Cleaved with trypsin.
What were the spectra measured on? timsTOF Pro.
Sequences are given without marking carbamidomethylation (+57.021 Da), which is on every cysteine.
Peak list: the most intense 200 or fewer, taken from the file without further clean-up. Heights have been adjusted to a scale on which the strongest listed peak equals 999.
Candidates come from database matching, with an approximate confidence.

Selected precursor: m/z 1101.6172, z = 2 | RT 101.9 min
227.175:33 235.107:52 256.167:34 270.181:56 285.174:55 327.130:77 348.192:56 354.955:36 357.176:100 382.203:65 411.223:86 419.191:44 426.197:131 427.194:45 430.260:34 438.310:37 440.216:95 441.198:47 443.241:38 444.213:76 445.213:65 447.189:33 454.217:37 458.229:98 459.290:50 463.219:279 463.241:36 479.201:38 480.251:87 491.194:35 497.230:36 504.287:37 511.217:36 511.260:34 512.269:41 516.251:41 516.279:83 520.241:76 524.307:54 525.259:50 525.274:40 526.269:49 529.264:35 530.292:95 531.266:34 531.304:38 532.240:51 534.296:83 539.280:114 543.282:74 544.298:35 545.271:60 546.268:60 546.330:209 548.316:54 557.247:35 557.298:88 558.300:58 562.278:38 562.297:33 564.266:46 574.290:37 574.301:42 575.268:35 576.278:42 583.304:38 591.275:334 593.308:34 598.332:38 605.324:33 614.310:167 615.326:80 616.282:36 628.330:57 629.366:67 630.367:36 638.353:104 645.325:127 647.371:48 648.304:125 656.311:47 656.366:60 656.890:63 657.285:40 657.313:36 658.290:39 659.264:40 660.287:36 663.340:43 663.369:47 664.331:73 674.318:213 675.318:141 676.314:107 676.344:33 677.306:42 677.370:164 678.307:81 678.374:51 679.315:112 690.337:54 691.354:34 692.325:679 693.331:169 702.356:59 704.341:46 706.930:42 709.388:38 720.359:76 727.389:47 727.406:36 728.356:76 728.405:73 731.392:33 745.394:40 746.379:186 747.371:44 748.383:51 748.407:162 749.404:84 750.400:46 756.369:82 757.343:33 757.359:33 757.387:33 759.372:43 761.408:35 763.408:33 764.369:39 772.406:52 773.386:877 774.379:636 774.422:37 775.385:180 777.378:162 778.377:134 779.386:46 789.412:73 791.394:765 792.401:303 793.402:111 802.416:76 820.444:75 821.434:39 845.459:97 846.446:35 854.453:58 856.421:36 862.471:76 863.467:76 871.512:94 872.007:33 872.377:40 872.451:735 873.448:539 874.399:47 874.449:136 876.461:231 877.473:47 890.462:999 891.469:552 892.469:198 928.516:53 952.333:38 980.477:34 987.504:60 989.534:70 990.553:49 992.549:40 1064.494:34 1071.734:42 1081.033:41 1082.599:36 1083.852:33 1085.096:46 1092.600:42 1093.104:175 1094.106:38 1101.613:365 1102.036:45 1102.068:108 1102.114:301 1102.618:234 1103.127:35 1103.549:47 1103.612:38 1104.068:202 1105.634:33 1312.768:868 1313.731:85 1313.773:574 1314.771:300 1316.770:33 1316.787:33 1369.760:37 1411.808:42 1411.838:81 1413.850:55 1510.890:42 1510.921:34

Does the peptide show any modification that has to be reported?
No modifications to list.

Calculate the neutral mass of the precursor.
2201.220 Da, i.e. (m/z − 1.00728) × 2.

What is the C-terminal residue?
Lysine, symbol K.

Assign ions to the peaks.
{"459.290": "y4", "546.330": "y5 +S", "677.370": "y6 +M", "748.407": "y7 +A", "876.461": "y8 +Q", "989.534": "y9 +L", "1312.768": "y12 +PIL", "656.890": "y12²⁺", "1411.838": "y13 +V", "1510.890": "y14 +V", "235.107": "b2 +AY", "348.192": "b3 +L", "463.219": "b4 +D", "591.275": "b5 +Q", "692.325": "b6 +T", "791.394": "b7 +V", "890.462": "b8 +V", "987.504": "b9 +P", "674.318": "b6-H2O", "773.386": "b7-H2O", "774.379": "b7-NH3", "872.451": "b8-H2O", "1082.599": "b10-H2O", "664.331": "a6", "862.471": "a8", "1092.600": "prec-H2O²⁺", "1093.104": "prec-NH3²⁺", "1101.613": "prec²⁺", "227.175": "int(IL)", "357.176": "int(LDQ)", "444.213": "int(DQTV)", "520.241": "int(YLDQ)", "675.318": "b6-H2O iso1", "678.374": "y6 iso1", "693.331": "b6 iso1", "749.404": "y7 iso1", "775.385": "b7-NH3 iso1", "792.401": "b7 iso1", "793.402": "b7 iso2", "863.467": "a8 iso1", "873.448": "b8-H2O iso1", "874.449": "b8-H2O iso2", "891.469": "b8 iso1", "892.469": "b8 iso2", "1102.114": "prec²⁺ iso1", "1102.618": "prec²⁺ iso2", "1103.127": "prec²⁺ iso3", "1313.773": "y12 iso1", "1314.771": "y12 iso2"}

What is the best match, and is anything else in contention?
AYLDQTVVPILLQAMSQLAK
Posterior probability: 99%

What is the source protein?
Protein dpy-30 homolog (EDS130_LOCUS30259, A0A815DBY0, Adineta ricciae), residues 175 to 194 (not unique: other genes encoding it, 7).

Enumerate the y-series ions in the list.
y4, y5, y6, y7, y8, y9, y12, y13 and y14.